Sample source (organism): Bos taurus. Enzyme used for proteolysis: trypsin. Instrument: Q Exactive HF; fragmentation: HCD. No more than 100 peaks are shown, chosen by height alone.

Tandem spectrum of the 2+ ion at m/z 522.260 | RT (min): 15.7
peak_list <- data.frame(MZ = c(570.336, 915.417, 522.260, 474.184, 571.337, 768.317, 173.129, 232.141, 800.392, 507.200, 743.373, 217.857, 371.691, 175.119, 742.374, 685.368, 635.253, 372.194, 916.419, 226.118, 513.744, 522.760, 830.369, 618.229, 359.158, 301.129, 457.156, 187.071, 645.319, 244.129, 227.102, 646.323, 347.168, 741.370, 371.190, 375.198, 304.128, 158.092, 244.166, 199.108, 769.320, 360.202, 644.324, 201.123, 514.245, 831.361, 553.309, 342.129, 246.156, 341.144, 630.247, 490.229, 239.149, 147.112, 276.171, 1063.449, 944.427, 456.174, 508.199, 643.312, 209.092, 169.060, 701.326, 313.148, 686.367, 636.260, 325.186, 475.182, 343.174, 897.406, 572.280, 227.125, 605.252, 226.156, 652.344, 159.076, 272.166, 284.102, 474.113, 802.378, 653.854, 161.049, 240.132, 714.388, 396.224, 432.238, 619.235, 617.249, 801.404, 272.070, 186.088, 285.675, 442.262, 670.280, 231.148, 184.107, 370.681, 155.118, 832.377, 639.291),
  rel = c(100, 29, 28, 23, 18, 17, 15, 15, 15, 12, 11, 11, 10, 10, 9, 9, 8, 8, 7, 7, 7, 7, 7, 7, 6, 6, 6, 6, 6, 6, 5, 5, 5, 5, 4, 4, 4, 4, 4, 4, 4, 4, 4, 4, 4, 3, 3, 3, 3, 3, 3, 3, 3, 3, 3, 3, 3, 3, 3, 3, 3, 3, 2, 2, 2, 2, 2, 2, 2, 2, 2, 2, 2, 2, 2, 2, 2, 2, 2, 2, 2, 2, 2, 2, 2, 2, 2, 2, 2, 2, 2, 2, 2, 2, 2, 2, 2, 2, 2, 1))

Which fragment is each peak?
y5	570.336
y8	915.417
parent²⁺	522.260
b4	474.184
y5 isotope	571.337
y7	800.392
y1	175.119
y6	685.368
y8 isotope	916.419
b2-H2O	226.118
parent-NH3²⁺	513.744
parent²⁺ isotope	522.760
b3	359.158
b4-NH3	457.156
b2	244.129
b2-NH3	227.102
y1-NH3	158.092
y3	360.202
parent-NH3²⁺ isotope	514.245
y5-NH3	553.309
b3-NH3	342.129
y2	246.156
b3-H2O	341.144
b4-H2O	456.174
y6 isotope	686.367
internal PLN	325.186
y3-NH3	343.174
y8-H2O	897.406
internal PLNA	396.224
internal NA	186.088
y5²⁺	285.675

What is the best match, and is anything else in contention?
1) KDDDPLNAR - 99%

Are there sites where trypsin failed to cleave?
Yes; the enzyme missed 1, after K1.

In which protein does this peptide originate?
Collagen alpha-2(VI) chain (COL6A2, A0AAA9TXG2), residues 876 to 884.

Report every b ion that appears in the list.
b2, b3 and b4.

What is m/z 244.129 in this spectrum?
The peak at m/z 244.129 belongs to b2, i.e. the first 2 residues (KD), charge 1+.